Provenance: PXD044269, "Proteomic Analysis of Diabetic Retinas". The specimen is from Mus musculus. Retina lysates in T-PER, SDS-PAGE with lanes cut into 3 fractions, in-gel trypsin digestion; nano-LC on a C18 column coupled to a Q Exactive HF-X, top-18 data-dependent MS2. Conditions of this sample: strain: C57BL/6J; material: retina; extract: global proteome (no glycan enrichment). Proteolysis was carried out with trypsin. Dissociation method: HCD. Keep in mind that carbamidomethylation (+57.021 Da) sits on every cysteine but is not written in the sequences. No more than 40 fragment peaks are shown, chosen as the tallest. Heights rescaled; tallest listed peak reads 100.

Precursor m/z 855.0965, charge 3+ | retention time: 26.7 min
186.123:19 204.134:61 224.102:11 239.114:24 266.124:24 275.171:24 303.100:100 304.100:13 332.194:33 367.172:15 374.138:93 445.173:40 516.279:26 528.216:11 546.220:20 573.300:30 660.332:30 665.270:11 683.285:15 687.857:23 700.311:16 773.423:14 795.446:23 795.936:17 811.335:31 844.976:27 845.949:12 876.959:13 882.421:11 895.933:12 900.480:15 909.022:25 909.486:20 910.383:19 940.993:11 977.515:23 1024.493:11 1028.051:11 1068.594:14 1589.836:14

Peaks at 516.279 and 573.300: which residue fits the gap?
gap=57.021; residue=glycine (G); residue mass=57.021

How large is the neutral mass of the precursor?
That works out to 2562.268 Da: (m/z − 1.00728) × 3.

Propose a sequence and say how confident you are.
(ac)-MEAATHQVGM(ox)AGPRPVVLSGPSGAGK, 99%

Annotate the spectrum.
m/z 303.100: b2
m/z 374.138: b3
m/z 204.134: y2
m/z 445.173: b4
m/z 332.194: y4
m/z 811.335: b7
m/z 660.332: y8
m/z 573.300: y7
m/z 844.976: y19-CH4SO++
m/z 516.279: y6
m/z 275.171: y3
m/z 239.114: TH internal
m/z 266.124: HQ internal
m/z 546.220: b5
m/z 186.123: y2-H2O
m/z 683.285: b6
m/z 367.172: THQ internal
m/z 773.423: y9
m/z 1068.594: y12
m/z 876.959: y19++
m/z 895.933: b17++
m/z 940.993: y20++
m/z 1024.493: b20++
m/z 665.270: b6-H2O
m/z 528.216: b5-H2O